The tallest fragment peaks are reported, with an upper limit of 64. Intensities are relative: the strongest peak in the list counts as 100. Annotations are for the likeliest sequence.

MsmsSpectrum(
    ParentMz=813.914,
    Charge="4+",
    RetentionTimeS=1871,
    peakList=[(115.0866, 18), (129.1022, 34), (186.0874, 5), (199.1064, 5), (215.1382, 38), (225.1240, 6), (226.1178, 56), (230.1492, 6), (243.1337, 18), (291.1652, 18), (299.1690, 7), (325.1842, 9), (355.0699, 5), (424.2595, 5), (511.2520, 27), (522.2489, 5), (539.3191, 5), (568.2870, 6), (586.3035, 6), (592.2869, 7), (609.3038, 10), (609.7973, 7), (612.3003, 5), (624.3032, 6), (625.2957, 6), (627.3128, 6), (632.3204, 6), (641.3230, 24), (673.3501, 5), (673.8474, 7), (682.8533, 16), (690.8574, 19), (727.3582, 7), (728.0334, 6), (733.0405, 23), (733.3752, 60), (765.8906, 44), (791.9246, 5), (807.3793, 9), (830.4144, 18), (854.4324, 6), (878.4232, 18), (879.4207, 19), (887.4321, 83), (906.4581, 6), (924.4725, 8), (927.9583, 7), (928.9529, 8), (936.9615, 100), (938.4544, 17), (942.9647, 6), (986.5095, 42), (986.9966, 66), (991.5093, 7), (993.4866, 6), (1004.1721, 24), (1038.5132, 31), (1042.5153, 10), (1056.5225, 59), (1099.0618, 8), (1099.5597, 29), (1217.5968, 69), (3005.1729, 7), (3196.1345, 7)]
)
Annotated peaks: 291.1652 = y3 +GSK | 592.2869 = y6 +ATE | 807.3793 = y8 +SQ | 878.4232 = y9 +A | 991.5093 = y10 +L | 1217.5968 = y12 +PE | 609.3038 = y12^2 | 673.3501 = y13^2 +K | 765.8906 = y16^2 +GGA | 830.4144 = y17^2 +E | 887.4321 = y18^2 +N | 936.9615 = y19^2 +V | 986.5095 = y20^2 +V | 1099.0618 = y22^2 +PQ | 733.0405 = y22^3 | 1004.1721 = y30^3 | 243.1337 = b2 +EL | 1056.5225 = b10 | 641.3230 = b12^2 +PQ | 690.8574 = b13^2 +V | 129.1022 = y1-H2O | 927.9583 = y19-H2O^2 | 225.1240 = b2-H2O | 511.2520 = b5-H2O | 924.4725 = b9-H2O | 1038.5132 = b10-H2O | 568.2870 = b11-H2O^2 | 632.3204 = b12-H2O^2 | 215.1382 = a2 | 186.0874 = internal-GQ | 199.1064 = internal-PT | 226.1178 = internal-PQ | 230.1492 = internal-TK | 299.1690 = internal-LGQ | 325.1842 = internal-PQV | 625.2957 = internal-PTSNPQ | 673.8474 = y13^2+i | 879.4207 = y9+i
Suggested sequence: ELGQTKPTSNPQVVNEGGAKPELASQATEGSK - 90%
Theoretical neutral mass: 3251.6270 Da | Precursor neutral mass: 3251.627 Da | Residues whose order the peaks leave open: E1-L2, G3-N10, P11-Q12, G17-A19, P21-E22, S25-Q26, A27-E29, G30-K32

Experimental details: Material from Homo sapiens was analysed. Fragmentation = HCD.